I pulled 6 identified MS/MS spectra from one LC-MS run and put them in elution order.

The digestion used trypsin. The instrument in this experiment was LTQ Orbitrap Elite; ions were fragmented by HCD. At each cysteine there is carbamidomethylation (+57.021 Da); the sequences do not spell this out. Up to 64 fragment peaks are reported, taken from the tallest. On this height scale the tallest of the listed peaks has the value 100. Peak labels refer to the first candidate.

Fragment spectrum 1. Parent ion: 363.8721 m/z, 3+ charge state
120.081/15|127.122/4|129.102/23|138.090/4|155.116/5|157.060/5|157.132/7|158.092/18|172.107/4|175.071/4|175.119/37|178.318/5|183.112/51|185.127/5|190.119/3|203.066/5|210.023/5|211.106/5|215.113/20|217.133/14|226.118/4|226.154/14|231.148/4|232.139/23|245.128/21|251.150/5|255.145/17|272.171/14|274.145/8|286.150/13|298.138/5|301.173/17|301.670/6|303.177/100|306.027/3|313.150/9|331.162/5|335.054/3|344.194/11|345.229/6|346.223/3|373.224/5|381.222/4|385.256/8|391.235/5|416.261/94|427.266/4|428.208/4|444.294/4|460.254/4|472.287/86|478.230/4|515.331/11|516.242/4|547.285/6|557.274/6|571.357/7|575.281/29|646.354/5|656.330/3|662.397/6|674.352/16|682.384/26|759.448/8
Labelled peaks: {"y1+ +R": 175.119, "y2+ +G": 232.139, "y3+ +A": 303.177, "y4+ +L": 416.261, "y5+ +V": 515.331, "y6+ +F": 662.397, "y7+ +P": 759.448, "b2+ +SD": 203.066, "b3+ +K": 331.162, "b4+ +P": 428.208, "b5+ +F": 575.281, "b6+ +V": 674.352, "y1-NH3+": 158.092, "y2-NH3+": 215.113, "y3-NH3+": 286.150, "b3-H2O+": 313.150, "b5-H2O+": 557.274, "a2+": 175.071, "a5+": 547.285, "a6+": 646.354, "int. LA-CO": 157.132, "int. LA": 185.127, "int. PF-CO": 217.133, "int. KP": 226.154, "int. PF": 245.128, "int. PFV": 344.194, "int. KPF": 373.224, "int. KPFV": 472.287, "Imm-F": 120.081}
ID: SDKPFVLAGR 99%
Precursor mass error: -3.1 ppm

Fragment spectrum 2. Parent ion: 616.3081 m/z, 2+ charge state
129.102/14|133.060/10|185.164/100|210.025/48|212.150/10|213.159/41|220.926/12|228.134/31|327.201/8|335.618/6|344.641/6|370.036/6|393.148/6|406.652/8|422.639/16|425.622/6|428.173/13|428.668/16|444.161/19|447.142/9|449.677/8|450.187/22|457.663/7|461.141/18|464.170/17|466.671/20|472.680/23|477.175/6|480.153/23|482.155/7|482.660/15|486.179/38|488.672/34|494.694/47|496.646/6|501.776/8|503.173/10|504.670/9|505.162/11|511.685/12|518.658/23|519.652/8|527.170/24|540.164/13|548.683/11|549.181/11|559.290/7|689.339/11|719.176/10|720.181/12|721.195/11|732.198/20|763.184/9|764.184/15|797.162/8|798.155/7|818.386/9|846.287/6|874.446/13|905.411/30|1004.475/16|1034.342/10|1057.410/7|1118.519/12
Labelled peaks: {"y5+": 689.339, "y6+ +E": 818.386, "y7+ +S": 905.411, "y8+ +V": 1004.475, "y9+ +N": 1118.519, "b2+ +IN": 228.134, "b3+ +V": 327.201, "y1-H2O+": 129.102}
ID: INVSEWQNNK 90%
Precursor mass error: +1.9 ppm

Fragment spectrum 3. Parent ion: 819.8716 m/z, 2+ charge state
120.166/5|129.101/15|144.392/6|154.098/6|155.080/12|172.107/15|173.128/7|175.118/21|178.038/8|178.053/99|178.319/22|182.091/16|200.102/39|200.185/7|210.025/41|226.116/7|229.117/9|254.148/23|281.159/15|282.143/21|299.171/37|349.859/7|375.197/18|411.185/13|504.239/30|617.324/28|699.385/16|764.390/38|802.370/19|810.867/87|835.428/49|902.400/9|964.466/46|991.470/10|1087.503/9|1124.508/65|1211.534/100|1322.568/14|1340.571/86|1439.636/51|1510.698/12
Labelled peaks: {"y1+ +R": 175.118, "y3+ +AE": 375.197, "y4+ +E": 504.239, "y5+ +L": 617.324, "y6+ +F": 764.390, "y7+ +A": 835.428, "y8+ +E": 964.466, "y9+ +C": 1124.508, "y10+ +S": 1211.534, "y11+ +E": 1340.571, "y12+ +V": 1439.636, "y13+ +A": 1510.698, "b2+ +QA": 200.102, "b3+ +V": 299.171, "y11-H2O+": 1322.568, "b2-H2O+": 182.091, "b3-H2O+": 281.159, "b3-NH3+": 282.143, "b4-NH3+": 411.185, "a2+": 172.107, "parent-H2O++": 810.867, "int. VE": 229.117}
ID: QAVESCEAFLEAER 99%
Precursor mass error: -4.2 ppm

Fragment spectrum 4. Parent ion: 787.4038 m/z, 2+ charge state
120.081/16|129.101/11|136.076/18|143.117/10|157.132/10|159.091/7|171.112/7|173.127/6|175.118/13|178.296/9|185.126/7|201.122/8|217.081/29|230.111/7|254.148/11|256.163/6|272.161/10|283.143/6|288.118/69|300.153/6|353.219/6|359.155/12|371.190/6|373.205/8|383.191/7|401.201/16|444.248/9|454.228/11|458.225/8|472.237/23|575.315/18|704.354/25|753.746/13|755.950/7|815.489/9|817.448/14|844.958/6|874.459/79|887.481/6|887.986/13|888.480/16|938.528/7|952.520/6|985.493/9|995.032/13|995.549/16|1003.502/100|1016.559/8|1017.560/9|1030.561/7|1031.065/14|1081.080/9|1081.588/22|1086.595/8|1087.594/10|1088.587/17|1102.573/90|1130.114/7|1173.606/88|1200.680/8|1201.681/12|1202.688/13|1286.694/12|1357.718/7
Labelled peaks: {"y1+ +R": 175.118, "y5+": 575.315, "y6+ +E": 704.354, "y7+ +L": 817.448, "y8+ +G": 874.459, "y9+ +E": 1003.502, "y10+ +V": 1102.573, "y11+ +A": 1173.606, "y12+ +L": 1286.694, "y13+ +A": 1357.718, "b2+ +TD": 217.081, "b3+ +A": 288.118, "b4+ +L": 401.201, "b5+ +A": 472.237, "y9-H2O+": 985.493, "b4-H2O+": 383.191, "b5-H2O+": 454.228, "a4+": 373.205, "int. AV-CO": 143.117, "int. AL-CO": 157.132, "int. AV": 171.112, "int. AL": 185.126, "int. SAL-H2O": 254.148, "int. ALA": 256.163, "int. SAL": 272.161, "int. DAL": 300.153, "int. DALA": 371.190}
ID: TDALAVEGLESALER 99%
Precursor mass error: -4.1 ppm

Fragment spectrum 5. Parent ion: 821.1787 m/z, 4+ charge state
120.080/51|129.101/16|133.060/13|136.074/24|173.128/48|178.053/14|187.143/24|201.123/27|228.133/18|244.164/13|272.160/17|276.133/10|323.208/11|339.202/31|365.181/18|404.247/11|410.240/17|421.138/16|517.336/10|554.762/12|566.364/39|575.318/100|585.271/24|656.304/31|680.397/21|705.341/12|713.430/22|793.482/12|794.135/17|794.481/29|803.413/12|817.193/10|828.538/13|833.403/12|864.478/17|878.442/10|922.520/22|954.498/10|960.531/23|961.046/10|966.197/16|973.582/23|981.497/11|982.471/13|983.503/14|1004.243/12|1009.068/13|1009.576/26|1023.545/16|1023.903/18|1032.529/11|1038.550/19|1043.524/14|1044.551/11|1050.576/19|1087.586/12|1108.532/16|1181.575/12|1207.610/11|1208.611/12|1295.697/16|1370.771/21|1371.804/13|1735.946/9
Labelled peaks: {"y4+": 404.247, "y5+ +L": 517.336, "y6+ +Y": 680.397, "y7+ +L": 793.482, "y8+ +E": 922.520, "y9+ +Q": 1050.576, "y19++": 1087.586, "b5+": 705.341, "b6+ +Q": 833.403, "b8+ +FQ": 1108.532, "b8++": 554.762, "b9+ +V": 1207.610, "y1-H2O+": 129.101, "Imm-F": 120.080, "Imm-Y": 136.074, "b9+ 13C": 1208.611}
ID: LQHYYQFQVVLKPNPDNFQELYLGSLK 90%
Precursor mass error: -1.9 ppm

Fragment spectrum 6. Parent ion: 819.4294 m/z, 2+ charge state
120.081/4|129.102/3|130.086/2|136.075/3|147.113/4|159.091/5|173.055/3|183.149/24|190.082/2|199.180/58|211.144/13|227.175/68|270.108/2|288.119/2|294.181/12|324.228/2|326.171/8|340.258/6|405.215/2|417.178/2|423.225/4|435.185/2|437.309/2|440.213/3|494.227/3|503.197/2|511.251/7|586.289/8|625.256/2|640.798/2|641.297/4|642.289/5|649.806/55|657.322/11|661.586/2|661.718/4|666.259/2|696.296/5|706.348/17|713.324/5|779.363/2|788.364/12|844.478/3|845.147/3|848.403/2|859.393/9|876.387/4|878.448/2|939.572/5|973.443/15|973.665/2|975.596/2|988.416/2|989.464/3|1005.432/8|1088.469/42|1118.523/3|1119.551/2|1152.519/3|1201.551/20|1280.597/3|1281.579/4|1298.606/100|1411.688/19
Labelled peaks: {"y1+ +K": 147.113, "y2+ +F": 294.181, "y3+ +E": 423.225, "y4+ +Y": 586.289, "y5+ +A": 657.322, "y6+ +M": 788.364, "y7+ +A": 859.393, "y8+ +N": 973.443, "y9+ +D": 1088.469, "y10+ +I": 1201.551, "y11+ +P": 1298.606, "y11++": 649.806, "y12+ +L": 1411.688, "y12++": 706.348, "b2+ +II": 227.175, "b3+ +L": 340.258, "b4+ +P": 437.309, "y1-H2O+": 129.102, "y1-NH3+": 130.086, "y3-H2O+": 405.215, "y11-H2O+": 1280.597, "y11-NH3+": 1281.579, "y11-H2O++": 640.798, "y11-NH3++": 641.297, "a2+": 199.180, "int. LP-CO": 183.149, "int. LP": 211.144, "int. ILP": 324.228, "int. PID": 326.171, "int. PIDN": 440.213, "int. PIDNA": 511.251, "int. PIDNAM": 642.289, "Imm-F": 120.081, "Imm-Y": 136.075}
ID: IILPIDNAMAYEFK 99%
Precursor mass error: -5.6 ppm